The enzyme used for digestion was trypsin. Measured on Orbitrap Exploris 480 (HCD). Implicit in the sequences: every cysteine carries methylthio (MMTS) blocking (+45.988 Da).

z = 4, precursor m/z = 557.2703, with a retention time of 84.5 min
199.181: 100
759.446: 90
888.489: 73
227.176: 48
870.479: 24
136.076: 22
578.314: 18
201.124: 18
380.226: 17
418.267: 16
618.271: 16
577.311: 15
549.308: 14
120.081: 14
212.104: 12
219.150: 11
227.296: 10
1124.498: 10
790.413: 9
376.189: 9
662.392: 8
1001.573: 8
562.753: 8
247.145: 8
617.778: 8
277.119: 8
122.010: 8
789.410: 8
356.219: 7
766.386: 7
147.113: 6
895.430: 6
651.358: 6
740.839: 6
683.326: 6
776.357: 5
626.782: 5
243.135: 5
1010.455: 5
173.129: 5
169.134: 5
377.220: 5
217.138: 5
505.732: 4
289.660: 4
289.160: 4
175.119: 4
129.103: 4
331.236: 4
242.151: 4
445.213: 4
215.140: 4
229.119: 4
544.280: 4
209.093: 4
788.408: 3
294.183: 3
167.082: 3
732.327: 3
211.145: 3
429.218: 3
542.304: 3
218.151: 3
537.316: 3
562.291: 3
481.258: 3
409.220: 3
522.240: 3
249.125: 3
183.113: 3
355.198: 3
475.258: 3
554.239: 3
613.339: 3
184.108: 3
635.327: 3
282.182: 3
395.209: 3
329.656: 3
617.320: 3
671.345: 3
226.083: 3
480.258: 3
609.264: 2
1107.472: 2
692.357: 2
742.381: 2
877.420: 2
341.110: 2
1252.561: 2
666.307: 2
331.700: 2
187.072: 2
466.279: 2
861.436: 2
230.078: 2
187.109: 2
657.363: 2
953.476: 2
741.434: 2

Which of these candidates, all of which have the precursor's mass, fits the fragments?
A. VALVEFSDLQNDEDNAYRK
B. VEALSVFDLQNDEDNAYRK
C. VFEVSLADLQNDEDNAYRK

Answer: C (VFEVSLADLQNDEDNAYRK).

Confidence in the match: high, 99%
Identified fragments: imm(F) (120.081); y1-H2O (129.103); imm(Y) (136.076); y1 (147.113); a2 (219.150); b2 (247.145); b3 (376.189); y3 (466.279); b4 (475.258); y8^2 (505.732); y4 (537.316); b5-H2O (544.280); y9-NH3^2 (554.239); b5 (562.291); y9^2 (562.753); y10-H2O^2 (617.778); y10-NH3^2 (618.271); y10^2 (626.782); y5 (651.358); b6-H2O (657.363); y11^2 (683.326); y12-NH3^2 (732.327); y12^2 (740.839); y6 (766.386); y13^2 (776.357); b8 (861.436); y7-H2O (877.420); y7 (895.430); y8 (1010.455); y9-NH3 (1107.472); y9 (1124.498); y10 (1252.561)